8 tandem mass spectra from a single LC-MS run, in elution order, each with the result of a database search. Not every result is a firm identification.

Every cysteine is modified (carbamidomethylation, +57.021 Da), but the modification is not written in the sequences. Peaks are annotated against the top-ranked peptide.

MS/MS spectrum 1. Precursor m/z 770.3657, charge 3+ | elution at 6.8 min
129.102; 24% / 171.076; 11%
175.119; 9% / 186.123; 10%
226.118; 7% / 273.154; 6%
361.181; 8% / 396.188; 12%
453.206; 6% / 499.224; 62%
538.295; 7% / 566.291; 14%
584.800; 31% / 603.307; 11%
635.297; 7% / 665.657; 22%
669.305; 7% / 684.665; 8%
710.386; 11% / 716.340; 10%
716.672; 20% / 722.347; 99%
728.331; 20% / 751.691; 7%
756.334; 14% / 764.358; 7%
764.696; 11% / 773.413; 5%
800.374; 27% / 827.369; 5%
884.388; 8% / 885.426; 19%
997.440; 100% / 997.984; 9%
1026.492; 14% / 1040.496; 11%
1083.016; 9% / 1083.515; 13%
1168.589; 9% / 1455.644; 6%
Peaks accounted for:
y1+ +R: 175.12
y3+ +GE: 361.18
y6+ +GHN: 669.31
y7+ +S: 756.33
y8+ +A: 827.37
y9+ +G: 884.39
y10+ +P[+15.9949]: 997.44
y10++: 499.22
y13++ +SGK: 635.30
y15+ +GE: 1455.64
y15++: 728.33
y20++: 997.98
y21++ +G: 1026.49
y21+++: 684.67
y22++ +P[+15.9949]: 1083.02
y22+++: 722.35
b11+: 1040.50
precursor-H2O+++: 764.36
precursor-NH3+++: 764.70
internal P[+15.9949]G: 171.08
internal KG: 186.12
internal SGK: 273.15
y22++ 13C: 1083.52
Peptide call: GSP[+15.9949]GP[+15.9949]QGIKGESGKP[+15.9949]GASGHNGER, leaning, 70%; else another sequence or form, doubtful, 30%

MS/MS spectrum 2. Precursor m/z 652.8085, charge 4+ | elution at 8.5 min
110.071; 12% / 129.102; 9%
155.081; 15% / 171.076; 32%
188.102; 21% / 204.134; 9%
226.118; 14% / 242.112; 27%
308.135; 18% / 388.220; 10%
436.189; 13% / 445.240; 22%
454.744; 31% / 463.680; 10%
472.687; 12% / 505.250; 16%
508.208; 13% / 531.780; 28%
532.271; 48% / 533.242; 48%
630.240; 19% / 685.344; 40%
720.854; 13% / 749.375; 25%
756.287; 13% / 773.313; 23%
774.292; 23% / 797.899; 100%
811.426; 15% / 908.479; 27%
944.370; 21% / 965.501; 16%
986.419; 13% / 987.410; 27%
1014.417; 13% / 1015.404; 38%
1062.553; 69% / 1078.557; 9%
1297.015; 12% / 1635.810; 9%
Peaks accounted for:
y2+ +GK: 204.13
y4+ +P[+15.9949]A: 388.22
y5+ +G: 445.24
y9+: 811.43
y10+ +P: 908.48
y10++: 454.74
y11+ +G: 965.50
y12+ +P: 1062.55
y12++: 531.78
y15++ +P[+15.9949]GH: 685.34
y17++ +GA: 749.38
y18++ +P: 797.90
y18+++: 532.27
b8+: 773.31
b11+ +P[+15.9949]GA: 1014.42
y1-H2O+: 129.10
b8-NH3+: 756.29
b10-NH3++: 463.68
a11+: 986.42
internal PG: 155.08
internal P[+15.9949]G: 171.08
internal GAP: 226.12
internal P[+15.9949]GA: 242.11
internal P[+15.9949]GH: 308.14
internal PGAP[+15.9949]GH: 533.24
immonium H: 110.07
Peptide call: GDRGENGSP[+15.9949]GAPGAP[+15.9949]GHPGPP[+15.9949]GPVGP[+15.9949]AGK, doubtful, 35%; else another sequence or form, leaning, 65%

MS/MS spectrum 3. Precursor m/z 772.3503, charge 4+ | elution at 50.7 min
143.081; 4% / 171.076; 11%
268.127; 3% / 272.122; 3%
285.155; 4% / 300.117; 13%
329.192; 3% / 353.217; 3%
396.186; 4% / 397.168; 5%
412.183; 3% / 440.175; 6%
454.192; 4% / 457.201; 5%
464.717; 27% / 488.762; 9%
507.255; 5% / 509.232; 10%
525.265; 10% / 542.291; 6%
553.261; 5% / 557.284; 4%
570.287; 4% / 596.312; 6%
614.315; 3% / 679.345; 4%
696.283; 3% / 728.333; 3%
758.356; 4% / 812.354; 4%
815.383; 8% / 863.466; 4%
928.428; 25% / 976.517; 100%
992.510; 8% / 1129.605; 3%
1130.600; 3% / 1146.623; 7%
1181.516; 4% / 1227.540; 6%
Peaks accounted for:
y3+ +GPR: 329.19
y5+ +PM: 557.28
y8+ +GSG: 758.36
y9+ +G: 815.38
y10+ +P[+15.9949]: 928.43
y10++: 464.72
y13+ +P[+15.9949]GE: 1227.54
y17++: 812.35
b8+: 679.35
internal P[+15.9949]GP: 268.13
internal P[+15.9949]GE: 300.12
internal P[+15.9949]GPQ: 396.19
internal PP[+15.9949]GE: 397.17
internal P[+15.9949]GAP[+15.9949]G: 412.18
internal P[+15.9949]GPP[+15.9949]GA: 509.23
Peptide call: GLP[+15.9949]GPP[+15.9949]GAP[+15.9949]GPQGFQGPP[+15.9949]GEP[+15.9949]GEP[+15.9949]GGSGPMGPR, doubtful, 30%; else another sequence or form, leaning, 70%

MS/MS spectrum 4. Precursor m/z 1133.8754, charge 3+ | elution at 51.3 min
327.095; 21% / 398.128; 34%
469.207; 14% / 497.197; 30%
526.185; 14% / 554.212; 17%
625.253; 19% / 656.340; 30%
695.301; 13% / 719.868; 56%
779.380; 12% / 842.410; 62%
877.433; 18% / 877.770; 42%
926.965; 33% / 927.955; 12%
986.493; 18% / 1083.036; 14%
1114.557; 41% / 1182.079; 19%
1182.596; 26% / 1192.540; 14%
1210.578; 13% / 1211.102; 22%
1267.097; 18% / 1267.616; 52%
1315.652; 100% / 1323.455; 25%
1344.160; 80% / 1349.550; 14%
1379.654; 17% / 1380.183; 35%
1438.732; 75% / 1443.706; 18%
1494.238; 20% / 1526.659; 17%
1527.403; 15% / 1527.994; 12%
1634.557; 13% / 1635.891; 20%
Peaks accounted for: none made
Peptide call: unassigned

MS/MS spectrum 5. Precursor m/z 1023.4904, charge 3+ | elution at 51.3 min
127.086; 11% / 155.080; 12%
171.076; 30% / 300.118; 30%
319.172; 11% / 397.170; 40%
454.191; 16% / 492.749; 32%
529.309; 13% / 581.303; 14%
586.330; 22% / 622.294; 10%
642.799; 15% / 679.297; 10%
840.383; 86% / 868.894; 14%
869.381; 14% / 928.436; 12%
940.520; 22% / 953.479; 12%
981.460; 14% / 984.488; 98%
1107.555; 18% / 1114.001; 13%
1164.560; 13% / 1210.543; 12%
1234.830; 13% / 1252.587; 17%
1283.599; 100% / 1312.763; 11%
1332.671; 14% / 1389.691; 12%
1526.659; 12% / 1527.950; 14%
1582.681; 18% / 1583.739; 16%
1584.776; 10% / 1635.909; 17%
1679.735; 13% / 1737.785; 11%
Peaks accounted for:
y3+ +GSR: 319.17
y5+ +PI: 529.31
y6+ +G: 586.33
y10+: 984.49
y10++: 492.75
y13+ +P[+15.9949]GE: 1283.60
y17++: 840.38
y18++ +G: 868.89
y21++ +GPA: 981.46
b2+ +GP: 155.08
b6+: 581.30
b12+: 1107.56
b13+ +G: 1164.56
b15+ +PA: 1332.67
b16+ +G: 1389.69
a2+: 127.09
internal P[+15.9949]G: 171.08
internal P[+15.9949]GE: 300.12
internal PP[+15.9949]GE: 397.17
Peptide call: GPQGLQGQQGGVGPAGPP[+15.9949]GEP[+15.9949]GEP[+15.9949]GPMGPIGSR, doubtful, 35%; else another sequence or form, leaning, 65%

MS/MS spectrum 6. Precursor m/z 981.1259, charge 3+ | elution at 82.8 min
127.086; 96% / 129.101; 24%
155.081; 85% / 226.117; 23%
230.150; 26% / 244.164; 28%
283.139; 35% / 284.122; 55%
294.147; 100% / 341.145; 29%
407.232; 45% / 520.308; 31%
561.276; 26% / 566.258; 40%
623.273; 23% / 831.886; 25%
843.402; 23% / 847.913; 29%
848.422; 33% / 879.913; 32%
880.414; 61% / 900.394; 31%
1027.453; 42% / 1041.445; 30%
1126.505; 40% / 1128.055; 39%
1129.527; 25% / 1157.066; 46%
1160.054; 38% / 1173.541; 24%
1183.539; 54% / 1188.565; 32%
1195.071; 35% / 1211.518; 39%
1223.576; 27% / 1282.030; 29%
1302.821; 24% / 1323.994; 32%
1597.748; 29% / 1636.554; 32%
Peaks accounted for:
y2+ +M[+15.9949]K: 294.15
y3+ +I: 407.23
y4+ +I: 520.31
y15++: 879.91
y21++: 1160.05
y22++ +G: 1188.57
b2+ +GP: 155.08
b3+ +E: 284.12
b4+ +G: 341.15
b6+ +PQ: 566.26
b7+ +G: 623.27
b11+: 1027.45
b12+ +V: 1126.51
b13+ +G: 1183.54
b18++: 831.89
b24++: 1211.52
y1-H2O+: 129.10
y2-CH4SO+: 230.15
y15-CH4SO++: 847.91
y21-CH4SO++: 1128.06
a2+: 127.09
internal PQ: 226.12
internal GPQ: 283.14
internal PP[+15.9949]GHVG: 561.28
y15-CH4SO++ 13C: 848.42
y15++ 13C: 880.41
Peptide call: GPEGPQGPP[+15.9949]GHVGPP[+15.9949]GPDECEILDIIM[+15.9949]K, doubtful, 35%; else another sequence or form, leaning, 65%

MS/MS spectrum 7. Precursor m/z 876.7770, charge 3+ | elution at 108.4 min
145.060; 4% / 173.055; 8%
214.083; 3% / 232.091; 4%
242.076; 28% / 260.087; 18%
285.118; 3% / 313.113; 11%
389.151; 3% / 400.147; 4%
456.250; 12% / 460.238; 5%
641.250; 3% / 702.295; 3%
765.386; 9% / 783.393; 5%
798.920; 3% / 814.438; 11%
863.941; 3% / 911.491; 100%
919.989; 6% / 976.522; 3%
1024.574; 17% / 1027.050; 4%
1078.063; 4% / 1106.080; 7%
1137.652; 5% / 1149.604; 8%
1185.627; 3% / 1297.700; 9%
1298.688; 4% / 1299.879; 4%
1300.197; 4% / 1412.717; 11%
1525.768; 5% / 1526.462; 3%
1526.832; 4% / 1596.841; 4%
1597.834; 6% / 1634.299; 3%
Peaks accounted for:
y4+: 460.24
y7+ +PTR: 814.44
y8+ +P: 911.49
y8++: 456.25
y9+ +L: 1024.57
y10+ +I: 1137.65
y11+ +C: 1297.70
y12+ +D: 1412.72
y14+ +AL: 1596.84
y14++: 798.92
y16++ +LE: 919.99
y17++ +L: 976.52
y18++ +T: 1027.05
y20++ +GT: 1106.08
y21++ +S: 1149.60
b2+ +DG: 173.06
b3+ +S: 260.09
b3-H2O+: 242.08
b4-H2O+: 313.11
b5-H2O+: 400.15
a2+: 145.06
a3+: 232.09
internal LDC: 389.15
y14+ 13C: 1597.83
Peptide call: DGSASGTTLLEALDCILPPTRPTDK, fairly confident, 90%

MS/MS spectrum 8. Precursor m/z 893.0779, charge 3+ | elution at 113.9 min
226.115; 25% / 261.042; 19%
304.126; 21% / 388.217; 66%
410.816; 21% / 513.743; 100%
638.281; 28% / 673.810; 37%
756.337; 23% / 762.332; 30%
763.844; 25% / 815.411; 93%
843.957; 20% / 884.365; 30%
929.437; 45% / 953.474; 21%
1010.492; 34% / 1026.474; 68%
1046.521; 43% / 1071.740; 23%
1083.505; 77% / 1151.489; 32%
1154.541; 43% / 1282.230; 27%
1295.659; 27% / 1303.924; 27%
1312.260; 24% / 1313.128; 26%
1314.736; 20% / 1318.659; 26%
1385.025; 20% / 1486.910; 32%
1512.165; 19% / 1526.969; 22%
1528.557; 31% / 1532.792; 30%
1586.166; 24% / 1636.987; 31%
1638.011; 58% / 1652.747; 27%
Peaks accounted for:
y4+: 388.22
y10+: 929.44
y11+ +P: 1026.47
y11++: 513.74
y12+ +G: 1083.51
y13+ +A: 1154.54
b8+: 756.34
b13+: 1151.49
Peptide call: GAP[+15.9949]GDRGEAGPP[+15.9949]GPAGFAGPP[+15.9949]GADGQP[+15.9949]GAK, doubtful, 35%; else another sequence or form, leaning, 65%

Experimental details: The digesting enzyme was trypsin. The instrument was LTQ Orbitrap Velos.